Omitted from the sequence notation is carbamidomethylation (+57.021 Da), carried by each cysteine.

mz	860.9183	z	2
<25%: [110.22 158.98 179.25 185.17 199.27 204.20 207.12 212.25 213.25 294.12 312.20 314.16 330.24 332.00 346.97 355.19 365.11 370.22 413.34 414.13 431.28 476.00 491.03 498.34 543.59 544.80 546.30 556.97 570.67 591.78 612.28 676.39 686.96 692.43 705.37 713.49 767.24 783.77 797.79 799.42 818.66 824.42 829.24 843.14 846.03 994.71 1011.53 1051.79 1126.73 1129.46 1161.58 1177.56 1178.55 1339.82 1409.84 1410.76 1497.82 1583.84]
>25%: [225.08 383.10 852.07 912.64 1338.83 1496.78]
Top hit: HSSAPDDVIFTGATFR, probability 99%
PTMs: none; Chemical formula: C76H113N21O25; Precursor mass error: +0.2 ppm; Explained intensity: 54%; Backbone bonds with an ion: 8 of 15; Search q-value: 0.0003; From protein: UDP-N-acetylenolpyruvoylglucosamine reductase (murB, A9VWV7); Protein's organism: Methylorubrum extorquens
Ions assigned:
799.42 y7
912.64 y8
1011.53 y9
1126.73 y10
1338.83 y12
1409.84 y13
705.37 y13²⁺
1496.78 y14
1583.84 y15
225.08 b2
312.20 b3
383.10 b4
612.28 y11-H2O²⁺
207.12 b2-H2O
294.12 b3-H2O
365.11 b4-H2O
692.43 b7-H2O
1051.79 b10-H2O
355.19 a4
852.07 parent-H2O²⁺
1339.82 y12 M+1
1410.76 y13 M+1
1497.82 y14 M+1

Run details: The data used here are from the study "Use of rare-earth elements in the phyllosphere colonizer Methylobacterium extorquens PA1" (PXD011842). The biological source of the sample is Methylorubrum extorquens PA1. Sample conditions: strain: PA1; material: bacterial cells. Enzyme: trypsin. Acquired on Orbitrap Fusion with HCD. The fragment scans are low resolution (about ±0.5 m/z).